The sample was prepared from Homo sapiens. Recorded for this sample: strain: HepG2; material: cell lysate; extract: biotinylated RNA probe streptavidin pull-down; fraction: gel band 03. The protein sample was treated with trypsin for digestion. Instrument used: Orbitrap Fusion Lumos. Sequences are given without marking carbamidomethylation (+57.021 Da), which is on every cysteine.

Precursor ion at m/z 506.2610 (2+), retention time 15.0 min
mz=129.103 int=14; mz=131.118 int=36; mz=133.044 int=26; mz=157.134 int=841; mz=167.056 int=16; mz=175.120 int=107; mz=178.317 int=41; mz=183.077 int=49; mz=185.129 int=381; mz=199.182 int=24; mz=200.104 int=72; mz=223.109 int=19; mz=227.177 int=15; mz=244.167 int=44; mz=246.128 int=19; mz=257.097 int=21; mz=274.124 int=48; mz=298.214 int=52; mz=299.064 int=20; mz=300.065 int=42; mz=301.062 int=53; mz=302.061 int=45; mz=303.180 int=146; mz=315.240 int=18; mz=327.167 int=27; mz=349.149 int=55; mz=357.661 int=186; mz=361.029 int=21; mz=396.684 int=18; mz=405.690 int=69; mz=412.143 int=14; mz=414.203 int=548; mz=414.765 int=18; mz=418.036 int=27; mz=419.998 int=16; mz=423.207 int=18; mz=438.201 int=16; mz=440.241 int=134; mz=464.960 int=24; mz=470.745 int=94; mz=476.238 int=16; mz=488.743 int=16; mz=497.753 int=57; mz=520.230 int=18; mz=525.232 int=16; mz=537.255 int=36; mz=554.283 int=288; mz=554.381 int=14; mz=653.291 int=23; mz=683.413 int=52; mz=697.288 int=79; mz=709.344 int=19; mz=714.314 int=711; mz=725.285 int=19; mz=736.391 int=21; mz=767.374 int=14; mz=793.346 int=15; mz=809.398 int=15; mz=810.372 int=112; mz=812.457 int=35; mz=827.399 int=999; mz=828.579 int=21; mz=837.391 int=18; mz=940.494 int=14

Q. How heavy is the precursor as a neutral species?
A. 1010.507 Da [(m/z − 1.00728) × 2].

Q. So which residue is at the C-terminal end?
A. The residue is arginine (R).

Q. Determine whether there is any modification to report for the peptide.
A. Modifications to report: none.

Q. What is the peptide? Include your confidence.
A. AILCNHQR - 0.99

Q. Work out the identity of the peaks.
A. y6+ 827.399 | a2+ 157.134 | y5+ 714.314 | y6++ 414.203 | b2+ 185.129 | y4+ 554.283 | y5++ 357.661 | y2+ 303.180 | y3+ 440.241 | y6-NH3+ 810.372 | y1+ 175.120 | y7++ 470.745 | y5-NH3+ 697.288 | y6-NH3++ 405.690 | prec-NH3++ 497.753 | y5-NH3++ 349.149 | b3+ 298.214 | LC internal 274.124 | y4-NH3+ 537.255 | immonium C(cam) 133.044 | IL-CO internal 199.182 | LC-CO internal 246.128 | b6+ 709.344 | y3-NH3+ 423.207 | IL internal 227.177 | CNH internal 412.143

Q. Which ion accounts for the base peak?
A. m/z 827.399 = y6+; the last 6 residues (LCNHQR), charge 1+.